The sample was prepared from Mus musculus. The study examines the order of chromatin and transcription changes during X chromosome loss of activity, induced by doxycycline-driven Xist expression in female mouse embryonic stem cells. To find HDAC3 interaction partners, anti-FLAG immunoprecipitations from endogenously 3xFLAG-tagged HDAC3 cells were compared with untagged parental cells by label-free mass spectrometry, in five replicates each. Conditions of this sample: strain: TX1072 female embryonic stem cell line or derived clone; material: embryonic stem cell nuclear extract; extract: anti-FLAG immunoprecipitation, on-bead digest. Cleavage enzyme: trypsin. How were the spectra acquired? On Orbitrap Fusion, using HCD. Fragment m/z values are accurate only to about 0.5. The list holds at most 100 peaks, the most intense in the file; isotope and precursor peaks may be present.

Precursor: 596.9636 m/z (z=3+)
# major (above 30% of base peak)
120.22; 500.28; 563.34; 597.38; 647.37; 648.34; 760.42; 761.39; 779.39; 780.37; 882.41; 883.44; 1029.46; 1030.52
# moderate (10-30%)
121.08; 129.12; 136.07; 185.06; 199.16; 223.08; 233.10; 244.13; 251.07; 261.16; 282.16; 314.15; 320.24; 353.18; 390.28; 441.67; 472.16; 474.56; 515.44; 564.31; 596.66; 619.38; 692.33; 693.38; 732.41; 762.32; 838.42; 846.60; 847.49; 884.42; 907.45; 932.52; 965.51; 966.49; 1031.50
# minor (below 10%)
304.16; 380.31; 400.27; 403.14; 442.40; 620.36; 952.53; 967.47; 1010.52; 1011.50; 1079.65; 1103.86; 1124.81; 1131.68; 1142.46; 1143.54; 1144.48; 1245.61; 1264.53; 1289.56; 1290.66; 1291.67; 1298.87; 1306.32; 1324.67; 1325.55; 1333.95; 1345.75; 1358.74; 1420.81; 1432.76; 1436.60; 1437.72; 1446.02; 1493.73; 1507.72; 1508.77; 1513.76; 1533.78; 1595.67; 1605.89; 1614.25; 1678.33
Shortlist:
1. PPSAFFLFCSEYRPK (confidence 98%)
Mods: none | Precursor mass error: -0.9 ppm | Matched intensity: 67% | Bond coverage: 12 of 14 | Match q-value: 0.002 | Taxon: Mus musculus | Measured neutral mass: 1787.869 Da
What each peak is:
* 120.22 = immonium F
* 129.12 = y1-H2O+
* 136.07 = immonium Y
* 244.13 = y2+
* 282.16 = b3+
* 353.18 = b4+
* 390.28 = y6++
* 400.27 = y3+
* 441.67 = y7++
* 500.28 = b5+
* 515.44 = y8++
* 563.34 = y4+
* 619.38 = a6+
* 647.37 = b6+
* 648.34 = b6+ iso1
* 692.33 = y5+
* 693.38 = y5+ iso1
* 760.42 = b7+
* 761.39 = b7+ iso1
* 779.39 = y6+
* 780.37 = y6+ iso1
* 846.60 = y14++
* 882.41 = y7+
* 883.44 = y7+ iso1
* 907.45 = b8+
* 1010.52 = b9+
* 1029.46 = y8+
* 1030.52 = y8+ iso1
* 1142.46 = y9+
* 1143.54 = y9+ iso1
* 1289.56 = y10+
* 1507.72 = y12+
* 1508.77 = y12+ iso1